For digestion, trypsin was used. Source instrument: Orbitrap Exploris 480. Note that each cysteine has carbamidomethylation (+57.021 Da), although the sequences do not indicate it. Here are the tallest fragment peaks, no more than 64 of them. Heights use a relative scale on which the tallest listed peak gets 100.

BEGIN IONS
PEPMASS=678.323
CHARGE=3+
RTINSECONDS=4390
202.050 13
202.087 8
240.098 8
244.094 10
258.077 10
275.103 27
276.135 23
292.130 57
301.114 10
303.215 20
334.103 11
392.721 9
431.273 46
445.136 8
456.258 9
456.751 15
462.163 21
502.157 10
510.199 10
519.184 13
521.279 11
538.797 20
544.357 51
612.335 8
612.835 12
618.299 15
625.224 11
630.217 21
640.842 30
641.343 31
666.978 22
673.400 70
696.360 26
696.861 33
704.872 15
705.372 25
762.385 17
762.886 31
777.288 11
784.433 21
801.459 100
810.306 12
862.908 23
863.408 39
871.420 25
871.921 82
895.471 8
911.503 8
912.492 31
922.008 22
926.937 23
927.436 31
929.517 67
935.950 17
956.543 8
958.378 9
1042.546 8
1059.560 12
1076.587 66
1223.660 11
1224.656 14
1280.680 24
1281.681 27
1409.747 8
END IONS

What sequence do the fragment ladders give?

The precursor is at m/z 678.323, its charge is 3+, and its neutral mass is 2031.947 Da.

The y series is read from the C-terminus and starts from water plus a proton (19.018):
y2 303.215: +284.197 = a gap consistent with K + R
y3 431.273: +128.058 = Q
y4 544.357: +113.084 = L/I
y5 673.400: +129.043 = E
y6 801.459: +128.059 = Q
y7 929.517: +128.058 = Q
y8 1076.587: +147.070 = F
y9 1223.660: +147.073 = F
y10 1280.680: +57.020 = G
Step from the last y ion to MH+: 752.27 = unidentified residues

The b ladder begins at 1.007 (a proton) and is read from the N-terminus:
b2 292.130: +291.123 = a gap consistent with Q + Y
b ion 510.199: +218.069 = a gap consistent with A + M(+15.99), or M + S
b ion 625.224: +115.025 = D
b ion 810.306: +185.082 = a gap consistent with A + N, or G + Q

Joining the ladders at b 625.224 and y 1280.680: 128.06 = Q

These singly charged ions give only part of the sequence: [291.123 Da][218.069 Da]DQGFFQQELQ[284.197 Da]. L is written for L/I.

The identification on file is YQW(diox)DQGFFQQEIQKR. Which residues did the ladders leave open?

YQ weighs 291.122, for the gap of 291.123.
W(diox) weighs 218.069, for the gap of 218.069.
KR weighs 284.196, for the gap of 284.197.
The whole peptide comes to 2031.944 Da, against 2031.947 measured.

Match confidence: probable
Matched peaks:
- 303.215: y2
- 431.273: y3
- 544.357: y4
- 673.400: y5
- 801.459: y6
- 929.517: y7
- 1076.587: y8
- 538.797: y8++
- 1223.660: y9
- 612.335: y9++
- 1280.680: y10
- 640.842: y10++
- 704.872: y11++
- 762.385: y12++
- 871.420: y13++
- 292.130: b2
- 510.199: b3
- 625.224: b4
- 810.306: b6
- 784.433: y6-NH3
- 392.721: y6-NH3++
- 911.503: y7-H2O
- 912.492: y7-NH3
- 456.258: y7-H2O++
- 456.751: y7-NH3++
- 1059.560: y8-NH3
- 696.360: y11-NH3++
- 862.908: y13-NH3++
- 926.937: y14-NH3++
- 275.103: b2-NH3
- 244.094: internal-DQ
- 276.135: internal-FQ
- 301.114: internal-DQG
- 334.103: internal-W(diox)D
- 462.163: internal-QW(diox)D
- 519.184: internal-W(diox)DQG
- 612.835: y9++ 13C
- 641.343: y10++ 13C
- 696.861: y11-NH3++ 13C
- 705.372: y11++ 13C
- 762.886: y12++ 13C
- 863.408: y13-NH3++ 13C
- 927.436: y14-NH3++ 13C
- 1224.656: y9 13C
- 1281.681: y10 13C